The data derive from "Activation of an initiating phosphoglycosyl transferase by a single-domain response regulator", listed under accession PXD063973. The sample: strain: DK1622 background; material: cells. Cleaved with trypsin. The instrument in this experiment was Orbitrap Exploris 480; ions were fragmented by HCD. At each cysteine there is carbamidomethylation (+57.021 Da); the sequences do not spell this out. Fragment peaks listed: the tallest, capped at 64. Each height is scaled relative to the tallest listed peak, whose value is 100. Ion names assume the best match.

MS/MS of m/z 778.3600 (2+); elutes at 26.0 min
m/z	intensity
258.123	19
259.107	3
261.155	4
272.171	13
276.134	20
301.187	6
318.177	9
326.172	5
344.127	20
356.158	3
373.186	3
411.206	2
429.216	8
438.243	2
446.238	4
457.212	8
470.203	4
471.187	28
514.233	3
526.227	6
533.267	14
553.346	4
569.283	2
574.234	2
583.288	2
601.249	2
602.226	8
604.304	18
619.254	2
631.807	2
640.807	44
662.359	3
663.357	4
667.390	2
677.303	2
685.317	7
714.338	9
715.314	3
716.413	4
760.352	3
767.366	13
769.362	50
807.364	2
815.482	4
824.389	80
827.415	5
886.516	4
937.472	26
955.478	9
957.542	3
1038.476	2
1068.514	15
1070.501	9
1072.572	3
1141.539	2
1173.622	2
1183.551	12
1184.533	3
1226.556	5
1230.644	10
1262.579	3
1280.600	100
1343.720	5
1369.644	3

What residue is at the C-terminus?
It is lysine (K).

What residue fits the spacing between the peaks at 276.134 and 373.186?
That is a gap of 97.052, so it matches proline (P) (residue mass 97.053).

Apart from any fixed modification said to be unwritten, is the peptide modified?
No, none to report.

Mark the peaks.
- 261.155: y3
- 318.177: y4
- 446.238: y5
- 533.267: y6
- 604.304: y7
- 767.366: y8
- 824.389: y9
- 937.472: y10
- 1068.514: y11
- 1183.551: y12
- 1280.600: y13
- 714.338: y14^2
- 276.134: b2
- 373.186: b3
- 619.254: b5
- 807.364: y9-17
- 1262.579: y13-18
- 258.123: b2-18
- 259.107: b2-17
- 356.158: b3-17
- 470.203: b4-18
- 471.187: b4-17
- 601.249: b5-18
- 602.226: b5-17
- 715.314: b6-17
- 769.362: prec-18^2
- 344.127: internal PDM
- 457.212: internal PDMI
- 514.233: internal PDMIG

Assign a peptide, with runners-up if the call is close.
QFPDMIGYASQGGGK, probability 90%
Probably mixed in: NVLGTDAAVLNSGGIR/2 at m/z 778.93, with y10 957.542, y11 1072.572, y12 1173.622, y13 1230.644, y14 1343.720